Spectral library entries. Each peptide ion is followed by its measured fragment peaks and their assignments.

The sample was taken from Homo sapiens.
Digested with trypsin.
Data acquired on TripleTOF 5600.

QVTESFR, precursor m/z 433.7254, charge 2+
86.097	237	?
120.080	117	immonium F
136.076	151	?
175.118	143	y1
182.130	102	?
183.113	109	?
199.180	89	?
200.137	69	a2
203.108	82	?
227.102	70	?
233.091	77	?
250.117	579	?
258.156	151	?
278.117	192	?
312.156	107	b3-17
322.187	82	y2
357.149	77	?
364.193	115	?
371.227	136	?
371.244	464	?
373.198	77	?
373.215	197	?
374.212	262	?
381.222	205	?
391.200	174	?
409.221	303	y3
424.720	499	parent-18^2
484.324	999	?
488.246	74	?
489.234	156	?
489.254	79	?
538.266	193	y4
636.291	74	?
636.314	92	?
639.280	111	?
639.316	593	y5
651.823	136	?
657.386	202	?
674.326	174	b6-18
702.346	123	?
Probability: 90%